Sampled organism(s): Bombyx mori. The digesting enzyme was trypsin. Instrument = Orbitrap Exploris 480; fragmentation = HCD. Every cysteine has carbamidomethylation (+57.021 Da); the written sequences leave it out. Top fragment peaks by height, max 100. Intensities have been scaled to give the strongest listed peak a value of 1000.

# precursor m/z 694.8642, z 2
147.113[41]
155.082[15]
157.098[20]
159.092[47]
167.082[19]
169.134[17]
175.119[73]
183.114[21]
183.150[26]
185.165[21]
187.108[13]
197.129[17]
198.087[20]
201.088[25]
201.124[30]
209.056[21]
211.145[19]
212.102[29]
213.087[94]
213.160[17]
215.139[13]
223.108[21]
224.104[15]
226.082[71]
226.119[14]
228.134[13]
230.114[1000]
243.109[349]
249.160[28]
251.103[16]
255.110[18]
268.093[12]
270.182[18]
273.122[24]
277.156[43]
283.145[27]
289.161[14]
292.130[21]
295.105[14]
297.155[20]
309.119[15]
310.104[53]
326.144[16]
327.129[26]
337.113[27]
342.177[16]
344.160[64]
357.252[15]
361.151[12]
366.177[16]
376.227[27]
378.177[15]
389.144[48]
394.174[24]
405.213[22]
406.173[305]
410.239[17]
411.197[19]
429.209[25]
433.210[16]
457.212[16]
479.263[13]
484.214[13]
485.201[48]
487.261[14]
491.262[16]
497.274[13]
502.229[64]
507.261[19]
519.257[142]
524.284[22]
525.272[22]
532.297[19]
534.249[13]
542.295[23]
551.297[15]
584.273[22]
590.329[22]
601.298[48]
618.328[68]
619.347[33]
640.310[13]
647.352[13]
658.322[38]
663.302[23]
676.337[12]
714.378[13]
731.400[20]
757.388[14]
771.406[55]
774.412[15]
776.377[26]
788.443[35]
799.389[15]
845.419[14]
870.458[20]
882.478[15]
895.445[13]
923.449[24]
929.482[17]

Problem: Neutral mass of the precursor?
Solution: Applying (m/z − 1.00728) × 2 yields 1387.714 Da.

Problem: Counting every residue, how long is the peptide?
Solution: 13 residues in total.

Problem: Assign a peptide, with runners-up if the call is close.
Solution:
#1 NQYLVLGVGTNPN [very strong]

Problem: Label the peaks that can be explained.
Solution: 157.098 -> int. GV, 185.165 -> int. LV-CO, 212.102 -> y2-H2O, 213.087 -> y2-NH3, 213.160 -> int. LV, 226.082 -> b2-NH3, 230.114 -> y2, 243.109 -> b2, 249.160 -> int. YL-CO, 255.110 -> int. GTN-H2O, 270.182 -> int. VLG, 273.122 -> int. GTN, 277.156 -> int. YL, 292.130 -> int. QY, 327.129 -> y3-NH3, 344.160 -> y3, 376.227 -> int. YLV, 378.177 -> a3, 389.144 -> b3-NH3, 405.213 -> int. QYL, 406.173 -> b3, 484.214 -> y5-H2O, 485.201 -> y5-NH3, 491.262 -> a4, 502.229 -> y5, 519.257 -> b4, 584.273 -> y6-NH3, 590.329 -> a5, 601.298 -> y6, 618.328 -> b5, 640.310 -> y7-H2O, 658.322 -> y7, 714.378 -> b6-NH3, 731.400 -> b6, 771.406 -> y8, 788.443 -> b7, 870.458 -> y9

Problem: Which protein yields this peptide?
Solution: 30K protein 2 (101735447, E5EVW2), residues 167 to 179 (shared; other genes: 1).